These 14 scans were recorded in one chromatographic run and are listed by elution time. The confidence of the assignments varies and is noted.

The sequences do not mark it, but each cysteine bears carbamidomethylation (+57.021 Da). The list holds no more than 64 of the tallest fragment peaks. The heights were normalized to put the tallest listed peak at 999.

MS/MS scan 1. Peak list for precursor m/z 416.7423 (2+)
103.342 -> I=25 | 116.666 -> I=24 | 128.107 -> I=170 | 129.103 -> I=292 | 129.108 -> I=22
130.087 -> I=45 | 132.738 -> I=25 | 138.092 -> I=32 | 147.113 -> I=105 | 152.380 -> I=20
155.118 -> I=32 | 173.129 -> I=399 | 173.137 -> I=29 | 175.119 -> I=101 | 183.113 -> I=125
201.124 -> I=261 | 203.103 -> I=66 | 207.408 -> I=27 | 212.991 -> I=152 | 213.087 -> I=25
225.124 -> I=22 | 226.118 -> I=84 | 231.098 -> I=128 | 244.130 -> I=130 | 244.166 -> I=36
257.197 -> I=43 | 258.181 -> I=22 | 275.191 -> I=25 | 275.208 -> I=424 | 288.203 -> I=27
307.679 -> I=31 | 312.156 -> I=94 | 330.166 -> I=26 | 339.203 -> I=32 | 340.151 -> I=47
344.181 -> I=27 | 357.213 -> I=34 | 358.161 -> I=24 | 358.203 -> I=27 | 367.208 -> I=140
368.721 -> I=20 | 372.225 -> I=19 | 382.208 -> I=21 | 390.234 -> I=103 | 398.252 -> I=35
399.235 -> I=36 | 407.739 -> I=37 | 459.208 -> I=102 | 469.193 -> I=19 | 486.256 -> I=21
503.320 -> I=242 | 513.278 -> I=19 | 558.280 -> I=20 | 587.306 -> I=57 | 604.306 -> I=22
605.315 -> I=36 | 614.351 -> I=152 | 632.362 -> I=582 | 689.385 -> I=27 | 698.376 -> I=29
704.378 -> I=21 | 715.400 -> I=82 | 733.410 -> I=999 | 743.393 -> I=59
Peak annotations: none
Call: not identified
Measured neutral mass: 831.470 Da

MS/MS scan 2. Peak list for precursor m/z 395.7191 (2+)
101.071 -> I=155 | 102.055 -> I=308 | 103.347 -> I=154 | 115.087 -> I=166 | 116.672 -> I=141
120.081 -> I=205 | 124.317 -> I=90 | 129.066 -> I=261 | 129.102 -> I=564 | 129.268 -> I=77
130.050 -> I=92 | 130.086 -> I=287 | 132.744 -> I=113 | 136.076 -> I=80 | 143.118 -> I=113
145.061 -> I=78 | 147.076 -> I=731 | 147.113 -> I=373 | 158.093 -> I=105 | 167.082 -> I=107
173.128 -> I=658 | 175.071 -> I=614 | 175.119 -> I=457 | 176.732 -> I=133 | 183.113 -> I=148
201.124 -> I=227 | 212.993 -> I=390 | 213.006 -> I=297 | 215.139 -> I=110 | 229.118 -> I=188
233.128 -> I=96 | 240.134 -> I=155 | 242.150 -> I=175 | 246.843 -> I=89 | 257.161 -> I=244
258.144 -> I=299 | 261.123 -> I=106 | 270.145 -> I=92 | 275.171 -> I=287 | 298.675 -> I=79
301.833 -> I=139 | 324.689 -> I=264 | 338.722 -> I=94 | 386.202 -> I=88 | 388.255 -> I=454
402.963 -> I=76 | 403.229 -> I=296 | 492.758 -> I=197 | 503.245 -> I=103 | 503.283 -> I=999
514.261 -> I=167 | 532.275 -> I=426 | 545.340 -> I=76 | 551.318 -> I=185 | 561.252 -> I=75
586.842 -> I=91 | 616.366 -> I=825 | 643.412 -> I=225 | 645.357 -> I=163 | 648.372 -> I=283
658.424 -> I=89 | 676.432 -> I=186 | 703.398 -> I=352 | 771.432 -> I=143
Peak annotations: none
Call: unknown
Measured neutral mass: 789.424 Da

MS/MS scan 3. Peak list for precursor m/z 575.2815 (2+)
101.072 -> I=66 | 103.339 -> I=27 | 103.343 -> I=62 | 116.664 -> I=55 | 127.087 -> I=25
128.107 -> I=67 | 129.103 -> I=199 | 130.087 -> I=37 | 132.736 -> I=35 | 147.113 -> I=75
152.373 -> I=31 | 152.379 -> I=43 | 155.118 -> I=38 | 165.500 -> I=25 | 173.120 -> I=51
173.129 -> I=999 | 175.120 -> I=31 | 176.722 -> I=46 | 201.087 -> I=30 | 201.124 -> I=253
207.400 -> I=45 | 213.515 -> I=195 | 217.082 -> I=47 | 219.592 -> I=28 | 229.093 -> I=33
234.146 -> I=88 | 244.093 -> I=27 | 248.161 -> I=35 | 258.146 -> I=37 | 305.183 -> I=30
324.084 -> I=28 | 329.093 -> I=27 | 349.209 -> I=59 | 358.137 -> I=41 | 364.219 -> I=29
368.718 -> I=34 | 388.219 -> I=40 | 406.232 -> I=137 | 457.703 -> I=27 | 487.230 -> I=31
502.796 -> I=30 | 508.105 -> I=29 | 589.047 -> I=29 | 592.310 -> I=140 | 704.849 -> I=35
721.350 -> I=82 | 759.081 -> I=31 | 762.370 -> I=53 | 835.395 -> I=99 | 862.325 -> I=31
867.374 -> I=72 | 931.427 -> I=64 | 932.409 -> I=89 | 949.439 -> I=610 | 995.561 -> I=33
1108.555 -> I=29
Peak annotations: {"129.103": "y1-H2O", "130.087": "y1-NH3", "147.113": "y1", "173.129": "a2", "201.124": "b2", "229.093": "NN internal", "244.093": "NE internal", "248.161": "y2", "349.209": "y3", "358.137": "NNE internal", "388.219": "y4-H2O", "406.232": "y4", "592.310": "y5", "721.350": "y6", "835.395": "y7", "931.427": "y8-H2O", "932.409": "y8-NH3", "949.439": "y8"}
Call: TVNNEWGTTK
Assignment confidence: 0.99
Modifications: none
Calculated monoisotopic mass: 1148.5462 Da
Intensity explained: 65%
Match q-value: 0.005
Protein's organism: Stylophora pistillata
Measured neutral mass: 1148.548 Da

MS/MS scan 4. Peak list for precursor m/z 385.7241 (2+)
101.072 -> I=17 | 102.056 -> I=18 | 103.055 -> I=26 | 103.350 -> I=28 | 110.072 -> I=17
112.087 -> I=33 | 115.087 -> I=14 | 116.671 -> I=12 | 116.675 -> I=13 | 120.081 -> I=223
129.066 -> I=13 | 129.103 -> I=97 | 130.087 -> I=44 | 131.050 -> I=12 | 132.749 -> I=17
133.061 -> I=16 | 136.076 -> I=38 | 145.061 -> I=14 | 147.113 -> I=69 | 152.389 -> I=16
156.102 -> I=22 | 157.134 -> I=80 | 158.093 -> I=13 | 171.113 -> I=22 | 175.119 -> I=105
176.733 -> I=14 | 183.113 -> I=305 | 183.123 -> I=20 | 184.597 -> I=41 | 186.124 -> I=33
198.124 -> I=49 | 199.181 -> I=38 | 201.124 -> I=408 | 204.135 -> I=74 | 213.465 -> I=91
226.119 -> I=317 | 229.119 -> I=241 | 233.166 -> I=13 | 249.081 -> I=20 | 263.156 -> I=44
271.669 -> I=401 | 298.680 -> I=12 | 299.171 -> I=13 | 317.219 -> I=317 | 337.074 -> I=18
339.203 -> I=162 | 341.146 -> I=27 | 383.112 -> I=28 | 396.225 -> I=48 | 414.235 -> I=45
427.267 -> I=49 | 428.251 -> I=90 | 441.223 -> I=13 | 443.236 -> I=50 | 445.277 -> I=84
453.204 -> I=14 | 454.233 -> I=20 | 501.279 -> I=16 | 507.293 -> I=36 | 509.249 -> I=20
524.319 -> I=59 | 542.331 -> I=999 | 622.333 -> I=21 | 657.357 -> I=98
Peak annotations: {"101.072": "Imm-Q", "129.103": "y1-H2O", "130.087": "y1-NH3", "147.113": "y1", "171.113": "LG internal", "186.124": "y2-H2O", "198.124": "PQ-CO internal", "201.124": "a2", "204.135": "y2", "226.119": "PQ internal", "229.119": "b2", "263.156": "y5-NH3++", "271.669": "y5++", "299.171": "QLG internal", "317.219": "y3", "339.203": "PQL internal", "341.146": "DPQ internal", "396.225": "PQLG internal", "427.267": "y4-H2O", "428.251": "y4-NH3", "445.277": "y4", "454.233": "b4", "542.331": "y5", "657.357": "y6"}
Call: LDPQLGK
Assignment confidence: 0.95
Modifications: none
Calculated monoisotopic mass: 769.4334 Da
Intensity explained: 70%
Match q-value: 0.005
Protein's organism: Stylophora pistillata
Measured neutral mass: 769.434 Da

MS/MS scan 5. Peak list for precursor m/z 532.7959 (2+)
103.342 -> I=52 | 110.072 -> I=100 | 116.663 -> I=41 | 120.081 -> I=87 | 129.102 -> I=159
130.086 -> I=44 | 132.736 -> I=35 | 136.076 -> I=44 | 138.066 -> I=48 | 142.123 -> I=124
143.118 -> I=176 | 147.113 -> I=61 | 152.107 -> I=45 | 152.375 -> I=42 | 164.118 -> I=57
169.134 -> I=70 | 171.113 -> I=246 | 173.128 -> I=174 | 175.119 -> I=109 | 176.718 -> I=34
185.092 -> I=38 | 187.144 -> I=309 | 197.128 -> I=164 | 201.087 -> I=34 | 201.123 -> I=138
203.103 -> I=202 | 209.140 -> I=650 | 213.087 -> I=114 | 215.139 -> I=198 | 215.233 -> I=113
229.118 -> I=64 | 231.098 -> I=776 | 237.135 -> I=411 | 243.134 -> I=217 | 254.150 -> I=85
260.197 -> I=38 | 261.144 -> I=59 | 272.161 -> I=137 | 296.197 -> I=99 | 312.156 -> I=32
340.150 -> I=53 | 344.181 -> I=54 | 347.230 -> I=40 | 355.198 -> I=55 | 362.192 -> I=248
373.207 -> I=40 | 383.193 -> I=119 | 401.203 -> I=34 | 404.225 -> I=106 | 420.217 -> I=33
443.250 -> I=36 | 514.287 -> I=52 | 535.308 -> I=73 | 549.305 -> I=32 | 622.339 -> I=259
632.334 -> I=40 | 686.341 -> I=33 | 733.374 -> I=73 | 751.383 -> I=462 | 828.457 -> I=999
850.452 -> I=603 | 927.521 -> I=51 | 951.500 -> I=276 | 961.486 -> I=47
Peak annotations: {"129.102": "y1-H2O", "130.086": "y1-NH3", "147.113": "y1", "187.144": "a2", "197.128": "b2-H2O", "215.139": "b2", "260.197": "y2", "296.197": "b3-H2O", "347.230": "y3", "443.250": "b4", "535.308": "y5", "622.339": "y6", "733.374": "y7-H2O", "751.383": "y7", "850.452": "y8", "951.500": "y9"}
Call: LTVESSTSIK
Assignment confidence: 0.99
Modifications: none
Calculated monoisotopic mass: 1063.5761 Da
Intensity explained: 31%
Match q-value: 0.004
Protein's organism: Stylophora pistillata
Measured neutral mass: 1063.577 Da
Likely interfering peptide: HVPVLDTGAR (2+, m/z 532.80): y1 175.119, b2 237.135, y4 404.225, y6 632.334, y8 828.457, y9 927.521

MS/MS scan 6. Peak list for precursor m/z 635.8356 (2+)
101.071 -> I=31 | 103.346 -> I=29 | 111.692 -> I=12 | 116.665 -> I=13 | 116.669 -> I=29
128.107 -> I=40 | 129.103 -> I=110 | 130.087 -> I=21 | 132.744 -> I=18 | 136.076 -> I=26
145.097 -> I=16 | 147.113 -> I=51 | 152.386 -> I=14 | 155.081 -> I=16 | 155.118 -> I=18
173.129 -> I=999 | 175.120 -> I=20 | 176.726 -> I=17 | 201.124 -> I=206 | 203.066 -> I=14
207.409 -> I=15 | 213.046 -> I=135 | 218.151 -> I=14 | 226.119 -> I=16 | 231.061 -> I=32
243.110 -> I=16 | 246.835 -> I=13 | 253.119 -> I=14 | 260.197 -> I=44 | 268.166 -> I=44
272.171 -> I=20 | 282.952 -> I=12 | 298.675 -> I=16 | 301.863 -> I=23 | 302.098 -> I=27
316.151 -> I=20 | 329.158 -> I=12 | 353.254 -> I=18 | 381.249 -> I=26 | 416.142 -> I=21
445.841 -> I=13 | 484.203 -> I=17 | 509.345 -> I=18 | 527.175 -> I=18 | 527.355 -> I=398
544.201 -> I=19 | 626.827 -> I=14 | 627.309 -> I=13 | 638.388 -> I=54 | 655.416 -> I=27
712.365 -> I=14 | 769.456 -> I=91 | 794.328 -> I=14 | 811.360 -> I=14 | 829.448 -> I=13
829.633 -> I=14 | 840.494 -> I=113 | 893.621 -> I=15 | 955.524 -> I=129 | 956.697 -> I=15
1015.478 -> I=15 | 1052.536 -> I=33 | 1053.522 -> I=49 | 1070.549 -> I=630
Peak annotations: none
Call: no confident match
Measured neutral mass: 1269.657 Da

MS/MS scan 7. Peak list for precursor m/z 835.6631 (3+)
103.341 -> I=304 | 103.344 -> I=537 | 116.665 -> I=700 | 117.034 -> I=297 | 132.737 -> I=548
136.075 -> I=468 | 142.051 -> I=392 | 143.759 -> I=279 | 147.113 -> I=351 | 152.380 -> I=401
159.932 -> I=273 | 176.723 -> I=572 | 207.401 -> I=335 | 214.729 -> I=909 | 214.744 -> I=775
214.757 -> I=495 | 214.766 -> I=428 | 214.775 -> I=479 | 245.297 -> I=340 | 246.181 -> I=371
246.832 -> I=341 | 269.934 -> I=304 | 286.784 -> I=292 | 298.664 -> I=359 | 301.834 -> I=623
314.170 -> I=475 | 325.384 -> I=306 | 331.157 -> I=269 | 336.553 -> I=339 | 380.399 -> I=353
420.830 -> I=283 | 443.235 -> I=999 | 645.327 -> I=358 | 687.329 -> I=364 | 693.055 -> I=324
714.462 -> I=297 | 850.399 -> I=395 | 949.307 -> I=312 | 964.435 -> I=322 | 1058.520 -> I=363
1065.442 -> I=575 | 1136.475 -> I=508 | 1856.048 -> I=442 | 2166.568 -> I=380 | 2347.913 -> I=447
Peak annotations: none
Call: unidentified
Measured neutral mass: 2503.967 Da

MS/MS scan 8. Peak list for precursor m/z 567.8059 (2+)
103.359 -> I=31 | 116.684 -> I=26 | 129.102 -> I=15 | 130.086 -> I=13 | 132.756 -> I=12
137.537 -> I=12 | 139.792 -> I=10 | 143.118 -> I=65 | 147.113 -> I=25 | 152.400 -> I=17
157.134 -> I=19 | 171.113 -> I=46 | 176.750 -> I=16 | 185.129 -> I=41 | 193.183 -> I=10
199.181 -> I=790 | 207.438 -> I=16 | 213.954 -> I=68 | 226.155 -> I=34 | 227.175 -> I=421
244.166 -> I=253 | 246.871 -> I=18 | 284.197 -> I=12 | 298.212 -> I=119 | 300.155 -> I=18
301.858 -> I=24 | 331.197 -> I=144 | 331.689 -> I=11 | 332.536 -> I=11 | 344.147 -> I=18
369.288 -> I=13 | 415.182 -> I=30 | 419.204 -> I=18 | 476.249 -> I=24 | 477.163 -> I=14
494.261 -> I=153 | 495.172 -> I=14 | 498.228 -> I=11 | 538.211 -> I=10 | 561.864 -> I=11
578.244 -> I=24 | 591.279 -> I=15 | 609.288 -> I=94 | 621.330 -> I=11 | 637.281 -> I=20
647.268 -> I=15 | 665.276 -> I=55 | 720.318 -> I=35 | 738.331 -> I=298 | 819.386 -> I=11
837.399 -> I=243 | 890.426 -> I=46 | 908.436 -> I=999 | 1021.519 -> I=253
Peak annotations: none
Call: none found
Measured neutral mass: 1133.597 Da

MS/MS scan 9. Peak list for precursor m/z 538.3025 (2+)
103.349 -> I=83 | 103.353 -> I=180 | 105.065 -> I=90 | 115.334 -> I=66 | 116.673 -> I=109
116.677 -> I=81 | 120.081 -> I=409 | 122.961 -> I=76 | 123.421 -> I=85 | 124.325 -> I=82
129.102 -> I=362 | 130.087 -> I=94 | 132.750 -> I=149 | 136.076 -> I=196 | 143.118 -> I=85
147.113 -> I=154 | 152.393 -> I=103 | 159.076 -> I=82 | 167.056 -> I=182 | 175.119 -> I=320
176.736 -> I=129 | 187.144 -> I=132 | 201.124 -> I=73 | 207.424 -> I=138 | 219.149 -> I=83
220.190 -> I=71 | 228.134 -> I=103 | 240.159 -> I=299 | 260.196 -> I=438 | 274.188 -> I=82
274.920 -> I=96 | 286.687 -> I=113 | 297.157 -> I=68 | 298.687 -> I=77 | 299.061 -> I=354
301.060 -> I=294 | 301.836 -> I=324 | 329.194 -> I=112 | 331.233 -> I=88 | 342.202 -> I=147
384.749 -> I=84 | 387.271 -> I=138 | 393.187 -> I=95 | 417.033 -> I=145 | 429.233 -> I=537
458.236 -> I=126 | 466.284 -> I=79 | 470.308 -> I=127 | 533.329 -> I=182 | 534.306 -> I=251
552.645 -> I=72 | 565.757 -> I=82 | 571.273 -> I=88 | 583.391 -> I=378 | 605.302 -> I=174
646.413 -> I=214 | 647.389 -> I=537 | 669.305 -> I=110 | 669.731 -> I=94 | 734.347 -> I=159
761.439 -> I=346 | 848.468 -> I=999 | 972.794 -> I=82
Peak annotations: {"129.102": "y1-H2O", "130.087": "y1-NH3", "147.113": "y1", "228.134": "b3", "260.196": "y2", "297.157": "b4-H2O", "331.233": "y3", "429.233": "ISDI internal", "533.329": "y5", "646.413": "y6", "761.439": "y7", "848.468": "y8"}
Call: GGISDITTALK
Assignment confidence: 0.95
Modifications: none
Calculated monoisotopic mass: 1074.5921 Da
Intensity explained: 32%
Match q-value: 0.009
Protein's organism: Stylophora pistillata
Measured neutral mass: 1074.590 Da

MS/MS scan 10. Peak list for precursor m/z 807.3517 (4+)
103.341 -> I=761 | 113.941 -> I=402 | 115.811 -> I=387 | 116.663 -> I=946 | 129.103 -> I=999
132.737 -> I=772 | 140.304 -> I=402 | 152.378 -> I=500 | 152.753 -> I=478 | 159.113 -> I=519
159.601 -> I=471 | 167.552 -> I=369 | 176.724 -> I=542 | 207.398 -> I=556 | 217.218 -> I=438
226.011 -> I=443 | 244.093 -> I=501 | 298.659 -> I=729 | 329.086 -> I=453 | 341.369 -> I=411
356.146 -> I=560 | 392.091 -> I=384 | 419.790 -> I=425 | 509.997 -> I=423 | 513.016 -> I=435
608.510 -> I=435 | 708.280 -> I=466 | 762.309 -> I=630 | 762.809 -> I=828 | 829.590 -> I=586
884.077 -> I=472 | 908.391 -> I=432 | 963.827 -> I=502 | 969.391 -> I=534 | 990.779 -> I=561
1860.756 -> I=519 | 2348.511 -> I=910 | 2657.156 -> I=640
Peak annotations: none
Call: not identified
Measured neutral mass: 3225.378 Da

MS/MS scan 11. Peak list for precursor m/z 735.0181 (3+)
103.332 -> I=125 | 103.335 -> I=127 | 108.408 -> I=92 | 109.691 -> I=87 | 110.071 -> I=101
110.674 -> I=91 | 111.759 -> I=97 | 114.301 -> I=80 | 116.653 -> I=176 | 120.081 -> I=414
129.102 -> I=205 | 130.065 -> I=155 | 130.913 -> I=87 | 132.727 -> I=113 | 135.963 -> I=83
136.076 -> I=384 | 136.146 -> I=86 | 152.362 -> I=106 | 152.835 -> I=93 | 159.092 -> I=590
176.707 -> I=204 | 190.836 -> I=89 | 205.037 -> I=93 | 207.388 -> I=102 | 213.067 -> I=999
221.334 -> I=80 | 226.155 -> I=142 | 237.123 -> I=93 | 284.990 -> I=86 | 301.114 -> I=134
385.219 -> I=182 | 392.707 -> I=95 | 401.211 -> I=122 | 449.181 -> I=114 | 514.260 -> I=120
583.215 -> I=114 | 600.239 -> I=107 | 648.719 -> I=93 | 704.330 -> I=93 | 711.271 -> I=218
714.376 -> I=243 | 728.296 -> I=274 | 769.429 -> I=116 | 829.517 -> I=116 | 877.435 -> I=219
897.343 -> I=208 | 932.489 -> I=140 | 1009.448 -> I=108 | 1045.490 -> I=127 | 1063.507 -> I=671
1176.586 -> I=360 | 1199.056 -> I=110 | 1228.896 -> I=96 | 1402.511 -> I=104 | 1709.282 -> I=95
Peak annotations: {"110.071": "Imm-H", "129.102": "y1-H2O", "136.076": "Imm-Y", "159.092": "Imm-W", "301.114": "b3", "385.219": "y3", "514.260": "y4", "583.215": "b6-NH3", "600.239": "b6", "711.271": "b7-NH3", "714.376": "y6", "728.296": "b7", "877.435": "y7", "897.343": "b8-NH3", "1009.448": "b9-H2O", "1045.490": "y9-H2O", "1063.507": "y9", "1176.586": "y10"}
Call: QGDQGNQWILGEYTVEHTK
Assignment confidence: 0.99
Modifications: none
Calculated monoisotopic mass: 2202.0342 Da
Intensity explained: 46%
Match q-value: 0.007
Protein's organism: Stylophora pistillata
Measured neutral mass: 2202.032 Da

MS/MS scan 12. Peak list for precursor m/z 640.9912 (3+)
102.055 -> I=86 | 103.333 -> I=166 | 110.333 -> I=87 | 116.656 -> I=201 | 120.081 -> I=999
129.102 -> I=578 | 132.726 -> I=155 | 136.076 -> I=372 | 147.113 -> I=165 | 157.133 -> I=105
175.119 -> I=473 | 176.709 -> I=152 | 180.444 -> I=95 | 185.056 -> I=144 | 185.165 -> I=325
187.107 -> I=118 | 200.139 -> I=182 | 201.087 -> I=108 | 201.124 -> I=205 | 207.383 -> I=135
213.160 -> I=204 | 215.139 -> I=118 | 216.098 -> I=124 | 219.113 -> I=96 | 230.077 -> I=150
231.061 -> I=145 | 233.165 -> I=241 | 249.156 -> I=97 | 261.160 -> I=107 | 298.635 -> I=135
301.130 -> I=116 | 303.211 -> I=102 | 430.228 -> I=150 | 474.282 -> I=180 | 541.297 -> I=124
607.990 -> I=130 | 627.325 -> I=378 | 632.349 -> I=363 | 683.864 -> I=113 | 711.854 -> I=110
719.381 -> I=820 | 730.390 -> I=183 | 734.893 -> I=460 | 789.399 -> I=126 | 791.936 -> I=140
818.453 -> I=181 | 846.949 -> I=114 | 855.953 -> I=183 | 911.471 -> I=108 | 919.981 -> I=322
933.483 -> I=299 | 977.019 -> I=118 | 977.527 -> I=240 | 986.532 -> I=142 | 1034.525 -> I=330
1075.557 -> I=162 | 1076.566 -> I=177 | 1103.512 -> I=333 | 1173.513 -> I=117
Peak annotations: {"136.076": "Imm-Y", "175.119": "y1", "185.165": "a2", "213.160": "b2", "474.282": "y3", "627.325": "b5", "632.349": "y5", "719.381": "y6", "818.453": "y7", "933.483": "y8", "1034.525": "y9", "1103.512": "b9"}
Call: VLYHNPYTDVSSAWLR
Assignment confidence: 0.99
Modifications: none
Calculated monoisotopic mass: 1919.9530 Da
Intensity explained: 34%
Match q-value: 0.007
Protein's organism: Stylophora pistillata
Measured neutral mass: 1919.952 Da

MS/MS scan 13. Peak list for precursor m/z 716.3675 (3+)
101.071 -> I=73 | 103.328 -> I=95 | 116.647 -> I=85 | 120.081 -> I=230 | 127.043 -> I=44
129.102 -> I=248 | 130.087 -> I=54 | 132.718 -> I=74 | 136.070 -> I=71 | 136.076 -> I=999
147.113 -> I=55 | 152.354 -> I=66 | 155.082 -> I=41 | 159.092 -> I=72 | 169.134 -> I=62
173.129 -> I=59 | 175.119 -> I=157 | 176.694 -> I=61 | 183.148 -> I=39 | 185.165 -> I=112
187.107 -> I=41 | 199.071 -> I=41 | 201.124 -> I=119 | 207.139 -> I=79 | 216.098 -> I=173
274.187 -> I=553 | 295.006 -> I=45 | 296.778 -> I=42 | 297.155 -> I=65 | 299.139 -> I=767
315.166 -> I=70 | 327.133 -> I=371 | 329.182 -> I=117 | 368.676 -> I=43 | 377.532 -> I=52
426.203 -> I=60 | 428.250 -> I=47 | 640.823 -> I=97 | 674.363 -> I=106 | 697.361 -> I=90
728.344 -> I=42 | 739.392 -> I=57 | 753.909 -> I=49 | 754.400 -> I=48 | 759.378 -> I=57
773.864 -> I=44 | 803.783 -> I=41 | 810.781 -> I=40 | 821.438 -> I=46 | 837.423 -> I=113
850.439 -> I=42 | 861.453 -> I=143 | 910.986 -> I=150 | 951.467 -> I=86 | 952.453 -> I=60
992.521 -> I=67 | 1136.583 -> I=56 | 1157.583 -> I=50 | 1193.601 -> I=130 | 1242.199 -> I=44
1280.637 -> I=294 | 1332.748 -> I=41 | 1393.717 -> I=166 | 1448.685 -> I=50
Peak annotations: {"101.071": "Imm-Q", "120.081": "Imm-F", "129.102": "y1-H2O", "130.087": "y1-NH3", "136.076": "Imm-Y", "147.113": "y1", "159.092": "Imm-W", "173.129": "SL-CO internal", "201.124": "SL internal", "216.098": "y3-NH3++", "299.139": "a2", "327.133": "b2", "640.823": "y10++", "697.361": "y11++", "739.392": "b12-H2O++", "753.909": "y12++", "754.400": "b6", "850.439": "b14++", "910.986": "y15++", "992.521": "y16++", "1136.583": "b10-NH3", "1193.601": "y9", "1280.637": "y10", "1393.717": "y11"}
Call: YYARSLISAQWRGFWDK
Assignment confidence: 0.90
Modifications: none
Calculated monoisotopic mass: 2146.0748 Da
Intensity explained: 59%
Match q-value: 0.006
Protein's organism: Stylophora pistillata
Measured neutral mass: 2146.081 Da

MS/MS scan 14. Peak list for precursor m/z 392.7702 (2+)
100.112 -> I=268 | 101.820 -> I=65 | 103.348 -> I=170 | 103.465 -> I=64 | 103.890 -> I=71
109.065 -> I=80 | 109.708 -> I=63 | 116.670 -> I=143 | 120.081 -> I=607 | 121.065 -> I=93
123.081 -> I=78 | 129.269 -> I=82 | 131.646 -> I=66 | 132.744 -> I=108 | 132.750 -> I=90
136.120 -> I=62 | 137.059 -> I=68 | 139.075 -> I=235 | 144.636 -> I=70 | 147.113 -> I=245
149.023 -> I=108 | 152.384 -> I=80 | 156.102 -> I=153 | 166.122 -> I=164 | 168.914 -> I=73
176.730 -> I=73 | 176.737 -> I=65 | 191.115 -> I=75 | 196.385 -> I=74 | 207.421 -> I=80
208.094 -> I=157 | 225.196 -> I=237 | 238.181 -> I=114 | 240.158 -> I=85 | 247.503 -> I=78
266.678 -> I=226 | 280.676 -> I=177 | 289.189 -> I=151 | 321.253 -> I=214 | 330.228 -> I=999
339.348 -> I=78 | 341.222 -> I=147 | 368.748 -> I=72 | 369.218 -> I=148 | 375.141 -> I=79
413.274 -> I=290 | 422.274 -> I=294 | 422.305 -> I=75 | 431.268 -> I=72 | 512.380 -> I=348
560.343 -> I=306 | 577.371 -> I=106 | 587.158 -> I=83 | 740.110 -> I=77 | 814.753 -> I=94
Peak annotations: none
Call: unassigned
Measured neutral mass: 783.526 Da

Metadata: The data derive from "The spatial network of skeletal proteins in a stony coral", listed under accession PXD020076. The sample was taken from Stylophora pistillata. The study maps spatial protein–protein interactions among the organic matrix proteins embedded in the skeleton of the stony coral Stylophora pistillata. Cleaned, powdered skeleton was chemically cross-linked with BS3, then decalcified in EDTA, giving EDTA-soluble and EDTA-insoluble protein fractions. Cross-linked peptides were identified by tandem mass spectrometry to build interaction networks. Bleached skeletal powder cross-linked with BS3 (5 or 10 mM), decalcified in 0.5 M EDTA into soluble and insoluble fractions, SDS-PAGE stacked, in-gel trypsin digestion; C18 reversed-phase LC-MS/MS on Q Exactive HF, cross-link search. Conditions of this sample: material: skeleton (cleaned skeletal powder); treatment: BS3 cross-linking; extract: EDTA-soluble skeletal organic matrix. For digestion, trypsin was used. For these measurements the instrument was Q Exactive HF.